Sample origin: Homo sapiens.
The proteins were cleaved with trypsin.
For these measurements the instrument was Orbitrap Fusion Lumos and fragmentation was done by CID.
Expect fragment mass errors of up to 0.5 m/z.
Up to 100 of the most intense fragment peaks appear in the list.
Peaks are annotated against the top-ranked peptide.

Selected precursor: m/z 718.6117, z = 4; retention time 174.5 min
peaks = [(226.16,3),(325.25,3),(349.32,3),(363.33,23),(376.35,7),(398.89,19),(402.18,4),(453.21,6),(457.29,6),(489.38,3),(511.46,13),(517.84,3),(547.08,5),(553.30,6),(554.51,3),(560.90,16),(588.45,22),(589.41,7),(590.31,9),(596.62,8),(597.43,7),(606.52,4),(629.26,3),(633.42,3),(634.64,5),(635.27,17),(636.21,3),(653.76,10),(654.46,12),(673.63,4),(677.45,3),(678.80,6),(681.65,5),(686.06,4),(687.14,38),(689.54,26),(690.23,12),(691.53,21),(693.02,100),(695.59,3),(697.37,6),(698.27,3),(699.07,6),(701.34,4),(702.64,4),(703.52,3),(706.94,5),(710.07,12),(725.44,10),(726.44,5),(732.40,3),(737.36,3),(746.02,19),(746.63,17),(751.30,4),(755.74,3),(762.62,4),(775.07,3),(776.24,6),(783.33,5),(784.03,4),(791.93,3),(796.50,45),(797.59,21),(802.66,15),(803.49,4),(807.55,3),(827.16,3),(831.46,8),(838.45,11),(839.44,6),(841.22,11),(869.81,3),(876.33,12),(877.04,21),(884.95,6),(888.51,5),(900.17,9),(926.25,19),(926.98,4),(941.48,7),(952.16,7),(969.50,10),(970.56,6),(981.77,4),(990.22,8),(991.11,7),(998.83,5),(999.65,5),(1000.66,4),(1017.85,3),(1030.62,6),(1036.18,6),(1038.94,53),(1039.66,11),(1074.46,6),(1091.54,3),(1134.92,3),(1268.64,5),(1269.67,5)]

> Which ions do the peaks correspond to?
y3 at 453.21, y4 at 590.31, y6 at 838.45, y7 at 969.50, y10 at 1268.64, y14^2 at 841.22, y16^2 at 926.25, y17^2 at 990.22, y18^2 at 1038.94, y18^3 at 693.02, b2 at 457.29, b3 at 588.45, b4 at 725.44, b4^2 at 363.33, b5 at 796.50, b5^2 at 398.89, b7^2 at 511.46, b8^2 at 560.90, b11^2 at 689.54, b12^2 at 746.02, b13^2 at 802.66, b22^3 at 900.17, y5 or y11^2 at 691.53, b3 M+1 at 589.41, b4 M+1 at 726.44, b5 M+1 at 797.59, y6 M+1 at 839.44, y7 M+1 at 970.56

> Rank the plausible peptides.
[TMT6plex]-NLMHAPQVADAILGNQMFTHYDR, high

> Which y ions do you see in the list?
y3, y4, y6, y7, y10, y14, y16, y17 and y18.